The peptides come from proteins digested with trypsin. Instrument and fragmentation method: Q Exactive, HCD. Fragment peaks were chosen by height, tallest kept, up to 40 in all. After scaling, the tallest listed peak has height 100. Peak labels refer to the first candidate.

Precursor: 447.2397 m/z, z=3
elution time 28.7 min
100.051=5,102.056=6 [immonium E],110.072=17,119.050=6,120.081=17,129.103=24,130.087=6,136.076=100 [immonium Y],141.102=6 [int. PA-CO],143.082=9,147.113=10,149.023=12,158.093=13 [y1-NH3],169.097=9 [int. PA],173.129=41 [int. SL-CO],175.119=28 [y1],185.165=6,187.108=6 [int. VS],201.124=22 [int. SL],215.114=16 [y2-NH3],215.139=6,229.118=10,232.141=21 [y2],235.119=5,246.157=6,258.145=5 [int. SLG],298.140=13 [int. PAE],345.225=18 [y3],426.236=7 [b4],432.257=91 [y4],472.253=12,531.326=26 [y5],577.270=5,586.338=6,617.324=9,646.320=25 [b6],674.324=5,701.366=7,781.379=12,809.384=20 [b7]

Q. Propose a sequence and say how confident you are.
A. KPAEYGYVSLGR
Probability: 99%

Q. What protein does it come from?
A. CCAAT/enhancer-binding protein beta (CEBPB, P17676), residues 133 to 144.

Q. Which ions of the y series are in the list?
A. y1, y2, y3, y4 and y5.

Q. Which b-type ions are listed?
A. b4, b6 and b7.